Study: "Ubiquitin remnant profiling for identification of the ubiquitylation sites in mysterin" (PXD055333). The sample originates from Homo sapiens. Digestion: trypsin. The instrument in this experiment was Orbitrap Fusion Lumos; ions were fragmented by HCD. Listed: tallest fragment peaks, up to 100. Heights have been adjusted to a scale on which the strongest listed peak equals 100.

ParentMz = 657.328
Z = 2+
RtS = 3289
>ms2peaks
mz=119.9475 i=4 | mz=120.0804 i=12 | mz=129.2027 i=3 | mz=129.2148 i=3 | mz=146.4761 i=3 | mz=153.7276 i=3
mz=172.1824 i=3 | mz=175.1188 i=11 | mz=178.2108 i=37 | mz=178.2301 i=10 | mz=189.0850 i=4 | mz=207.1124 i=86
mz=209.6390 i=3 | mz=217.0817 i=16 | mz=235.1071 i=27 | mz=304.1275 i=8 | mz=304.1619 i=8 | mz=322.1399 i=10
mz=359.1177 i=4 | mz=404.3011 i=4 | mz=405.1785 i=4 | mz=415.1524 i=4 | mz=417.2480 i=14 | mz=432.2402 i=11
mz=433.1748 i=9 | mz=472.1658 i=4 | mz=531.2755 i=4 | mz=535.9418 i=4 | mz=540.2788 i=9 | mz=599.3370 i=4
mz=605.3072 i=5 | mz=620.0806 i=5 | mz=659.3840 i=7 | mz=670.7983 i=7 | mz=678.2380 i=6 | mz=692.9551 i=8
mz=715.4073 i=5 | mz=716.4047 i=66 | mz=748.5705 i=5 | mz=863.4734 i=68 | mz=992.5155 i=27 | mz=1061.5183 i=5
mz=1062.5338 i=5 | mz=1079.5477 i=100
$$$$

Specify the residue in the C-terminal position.
Arginine (R)

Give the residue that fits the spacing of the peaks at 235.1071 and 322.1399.
The gap is 87.0328, which matches serine (S), residue mass 87.0320.

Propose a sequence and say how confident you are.
SFSEFGK(gg)LER
Confidence in the match: 0.99
Could also be: none

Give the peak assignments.
175.1188 is y(1); 304.1619 is y(2); 417.2480 is y(3); 659.3840 is y(4); 716.4047 is y(5); 863.4734 is y(6); 432.2402 is y(6)++; 992.5155 is y(7); 1079.5477 is y(8); 540.2788 is y(8)++; 235.1071 is b(2); 322.1399 is b(3); 531.2755 is y(8)-H2O++; 304.1275 is b(3)-H2O; 433.1748 is b(4)-H2O; 207.1124 is a(2); 189.0850 is internal SE-CO; 217.0817 is internal SE; 120.0804 is imm. F